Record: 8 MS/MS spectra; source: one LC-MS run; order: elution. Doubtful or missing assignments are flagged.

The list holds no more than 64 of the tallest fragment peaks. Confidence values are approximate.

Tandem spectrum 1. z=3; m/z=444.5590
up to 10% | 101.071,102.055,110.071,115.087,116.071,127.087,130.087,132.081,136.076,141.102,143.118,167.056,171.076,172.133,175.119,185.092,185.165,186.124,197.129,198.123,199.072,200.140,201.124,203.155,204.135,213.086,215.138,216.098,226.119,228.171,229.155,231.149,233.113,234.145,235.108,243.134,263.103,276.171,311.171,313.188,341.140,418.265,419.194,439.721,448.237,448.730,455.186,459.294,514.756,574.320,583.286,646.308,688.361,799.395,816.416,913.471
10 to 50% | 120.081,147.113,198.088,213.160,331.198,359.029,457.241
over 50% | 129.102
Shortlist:
#1 [+57.0215]-VFDPQNDKPSK (75%)
Annotated peaks: 101.071 Imm-Q; 120.081 Imm-F; 129.102 a1; 130.087 y1-NH3; 147.113 y1; 185.092 PS internal; 198.123 PQ-CO internal; 213.086 DP internal; 226.119 PQ internal; 234.145 y2; 235.108 FD-CO internal; 263.103 FD internal; 276.171 a2; 313.188 y3-H2O; 331.198 y3; 419.194 b3; 448.237 y8-H2O^2; 448.730 y8-NH3^2; 455.186 DPQN internal; 457.241 y8^2; 459.294 y4; 514.756 y9^2; 574.320 y5; 583.286 PQNDK internal; 688.361 y6; 799.395 y7-NH3; 816.416 y7; 913.471 y8

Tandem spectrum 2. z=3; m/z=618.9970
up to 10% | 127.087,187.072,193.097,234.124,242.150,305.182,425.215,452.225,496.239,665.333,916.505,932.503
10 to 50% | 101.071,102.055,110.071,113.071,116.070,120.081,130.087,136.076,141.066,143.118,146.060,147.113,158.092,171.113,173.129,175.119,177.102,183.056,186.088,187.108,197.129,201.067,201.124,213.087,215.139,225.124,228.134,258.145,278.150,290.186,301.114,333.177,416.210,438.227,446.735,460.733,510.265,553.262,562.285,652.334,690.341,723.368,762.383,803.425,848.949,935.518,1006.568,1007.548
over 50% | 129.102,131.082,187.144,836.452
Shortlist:
#1 [+57.0215]-TPDKVNHAVLAVGYGEK (70%)
#2 TPDKVNH[+57.0215]AVLAVGYGEK (10%)
The site of the modification is ambiguous.
Annotated peaks (top candidate): 102.055 Imm-E; 110.071 Imm-H; 129.102 y1-H2O; 130.087 y1-NH3; 131.082 a1; 136.076 Imm-Y; 143.118 AV-CO internal; 147.113 y1; 171.113 AV internal; 187.072 GE internal; 213.087 PD internal; 228.134 a2; 258.145 y2-H2O; 333.177 y3; 416.210 b7-H2O^2; 425.215 b7^2; 452.225 b8-NH3^2; 460.733 b8^2; 496.239 y4; 510.265 b9^2; 553.262 y5; 652.334 y6; 723.368 y7; 836.452 y8; 848.949 y16^2; 935.518 y9; 1006.568 y10

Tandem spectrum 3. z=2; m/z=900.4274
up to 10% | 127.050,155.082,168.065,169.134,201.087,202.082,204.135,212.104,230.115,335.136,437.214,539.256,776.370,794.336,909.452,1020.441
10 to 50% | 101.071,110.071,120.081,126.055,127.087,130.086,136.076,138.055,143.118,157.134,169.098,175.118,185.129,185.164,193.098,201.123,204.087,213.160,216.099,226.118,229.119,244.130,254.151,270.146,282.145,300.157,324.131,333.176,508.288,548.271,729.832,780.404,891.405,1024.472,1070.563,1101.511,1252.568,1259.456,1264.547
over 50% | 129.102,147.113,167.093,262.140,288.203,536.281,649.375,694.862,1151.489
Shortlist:
#1 VIEH[+57.0215]IMEDLDTNADK (75%)
Annotated peaks: 110.071 Imm-H; 129.102 y1-H2O; 130.086 y1-NH3; 147.113 y1; 185.164 a2; 213.160 b2; 244.130 y2-H2O; 262.140 y2; 333.176 y3; 437.214 IEH[+57.0215] internal; 508.288 a4; 536.281 b4; 548.271 y5; 649.375 b5; 729.832 y12^2; 776.370 y7; 780.404 b6; 794.336 y13^2; 891.405 y8; 909.452 b7; 1020.441 y9; 1024.472 b8; 1151.489 y10; 1252.568 b10; 1264.547 y11

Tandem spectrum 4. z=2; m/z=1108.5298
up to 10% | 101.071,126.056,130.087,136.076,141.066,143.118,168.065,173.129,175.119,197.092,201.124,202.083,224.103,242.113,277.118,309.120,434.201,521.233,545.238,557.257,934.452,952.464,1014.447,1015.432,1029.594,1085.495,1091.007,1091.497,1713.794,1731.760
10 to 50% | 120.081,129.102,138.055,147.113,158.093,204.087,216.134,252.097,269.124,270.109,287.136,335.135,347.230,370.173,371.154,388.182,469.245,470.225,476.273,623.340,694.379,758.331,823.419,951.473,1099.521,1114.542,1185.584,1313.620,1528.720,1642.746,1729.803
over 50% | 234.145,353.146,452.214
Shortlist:
#1 [+57.0215]-QTTVSNSQQAYQEAFEISK (45%)
Annotated peaks: 101.071 Imm-Q; 120.081 Imm-F; 129.102 y1-H2O; 130.087 y1-NH3; 136.076 Imm-Y; 147.113 y1; 158.093 a1; 173.129 TV-CO internal; 201.124 TV internal; 202.083 SN internal; 216.134 y2-H2O; 234.145 y2; 269.124 b2-H2O; 270.109 b2-NH3; 277.118 FE internal; 287.136 b2; 347.230 y3; 370.173 b3-H2O; 371.154 b3-NH3; 388.182 b3; 469.245 b4-H2O; 470.225 b4-NH3; 476.273 y4; 557.257 b5-NH3; 623.340 y5; 694.379 y6; 758.331 b7-NH3; 823.419 y7; 934.452 y8-NH3; 951.473 y8; 1014.447 b9-NH3; 1085.495 b10-NH3; 1099.521 prec-H2O^2; 1114.542 y9; 1185.584 y10; 1528.720 y13; 1729.803 y15

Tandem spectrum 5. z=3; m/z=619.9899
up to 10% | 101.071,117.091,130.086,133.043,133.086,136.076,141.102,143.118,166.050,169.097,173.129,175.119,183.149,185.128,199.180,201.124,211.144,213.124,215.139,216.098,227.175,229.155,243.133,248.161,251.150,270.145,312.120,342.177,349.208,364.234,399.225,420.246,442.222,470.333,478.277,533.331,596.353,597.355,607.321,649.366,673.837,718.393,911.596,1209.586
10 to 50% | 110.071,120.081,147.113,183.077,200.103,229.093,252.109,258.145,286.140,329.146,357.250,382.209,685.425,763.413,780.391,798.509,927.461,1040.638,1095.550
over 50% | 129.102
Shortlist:
#1 [+57.0215]-VELLHNPAFC[+57.0215]SLATTK (70%)
Annotated peaks: 110.071 Imm-H; 120.081 Imm-F; 129.102 a1; 130.086 y1-NH3; 133.043 Imm-C(cam); 141.102 PA-CO internal; 147.113 y1; 169.097 PA internal; 173.129 SL-CO internal; 185.128 LA internal; 199.180 LL-CO internal; 201.124 SL internal; 215.139 EL-CO internal; 227.175 LL internal; 243.133 EL internal; 248.161 y2; 251.150 LH internal; 252.109 HN internal; 258.145 a2; 286.140 b2; 349.208 y3; 364.234 LLH internal; 382.209 b6^2; 399.225 b3; 420.246 y4; 478.277 LLHN internal; 533.331 y5; 649.366 b5; 763.413 b6; 780.391 y7; 927.461 y8; 1095.550 y10; 1209.586 y11

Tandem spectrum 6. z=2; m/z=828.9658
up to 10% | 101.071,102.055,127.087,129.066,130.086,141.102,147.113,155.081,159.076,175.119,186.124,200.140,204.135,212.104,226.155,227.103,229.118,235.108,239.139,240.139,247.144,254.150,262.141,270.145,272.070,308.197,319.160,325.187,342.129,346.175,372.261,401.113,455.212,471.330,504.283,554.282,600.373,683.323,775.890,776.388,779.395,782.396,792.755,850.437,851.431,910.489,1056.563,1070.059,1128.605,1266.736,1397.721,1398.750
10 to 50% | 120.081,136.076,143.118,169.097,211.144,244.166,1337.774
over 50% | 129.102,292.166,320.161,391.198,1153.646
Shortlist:
#1 [+57.0215]-VYALPEDLVEVKPK (65%)
Annotated peaks: 102.055 Imm-E; 129.102 a1; 130.086 y1-NH3; 136.076 Imm-Y; 147.113 y1; 211.144 LP internal; 226.155 y2-H2O; 227.103 PE internal; 229.118 DL internal; 235.108 YA internal; 244.166 y2; 292.166 a2; 320.161 b2; 342.129 PED internal; 372.261 y3; 391.198 b3; 455.212 LPED internal; 471.330 y4; 504.283 b4; 554.282 PEDLV internal; 600.373 y5; 683.323 PEDLVE internal; 1153.646 y10; 1266.736 y11; 1337.774 y12

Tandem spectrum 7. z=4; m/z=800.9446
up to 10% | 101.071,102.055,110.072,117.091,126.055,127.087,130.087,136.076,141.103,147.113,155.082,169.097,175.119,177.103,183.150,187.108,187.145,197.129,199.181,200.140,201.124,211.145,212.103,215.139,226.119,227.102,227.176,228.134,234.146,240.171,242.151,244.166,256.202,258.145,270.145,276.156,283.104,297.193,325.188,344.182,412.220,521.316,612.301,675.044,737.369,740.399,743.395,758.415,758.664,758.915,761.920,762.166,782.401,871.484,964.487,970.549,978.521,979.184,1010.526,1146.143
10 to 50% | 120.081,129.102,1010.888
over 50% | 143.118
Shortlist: unidentified

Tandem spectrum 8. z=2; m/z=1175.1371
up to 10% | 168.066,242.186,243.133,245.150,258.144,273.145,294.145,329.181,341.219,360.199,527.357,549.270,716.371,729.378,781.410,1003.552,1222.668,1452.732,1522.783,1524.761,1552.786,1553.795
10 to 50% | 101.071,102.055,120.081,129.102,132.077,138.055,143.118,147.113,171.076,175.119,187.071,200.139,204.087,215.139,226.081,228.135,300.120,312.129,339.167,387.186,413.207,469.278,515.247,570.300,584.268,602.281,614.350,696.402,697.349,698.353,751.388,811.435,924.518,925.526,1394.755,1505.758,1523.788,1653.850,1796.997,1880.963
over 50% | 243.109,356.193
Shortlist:
#1 NQILNLTTDNANILLQID[-18.0106]NAR (85%)
Annotated peaks: 101.071 Imm-Q; 175.119 y1; 226.081 b2-NH3; 243.109 b2; 329.181 NLT internal; 339.167 b3-NH3; 341.219 ILN internal; 356.193 b3; 360.199 y3; 469.278 b4; 570.300 y5; 696.402 b6; 698.353 y6; 811.435 y7; 924.518 y8; 925.526 y8 13C; 1222.668 y11; 1552.786 y14; 1553.795 y14 13C; 1653.850 y15; 1880.963 y17

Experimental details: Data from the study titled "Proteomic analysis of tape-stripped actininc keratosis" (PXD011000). Species sampled: Homo sapiens. The study evaluates tape stripping of the stratum corneum as a non-invasive way to profile the skin proteome in actinic keratosis. Tape strips from lesional and normal skin of five patients were analysed by label-free LC-MS/MS, each in two technical replicate injections. The sample: material: skin stratum corneum (tape strip); clinical group: actinic keratosis lesion. enzyme=trypsin. MS2 spectra: HCD, acquired on Q Exactive.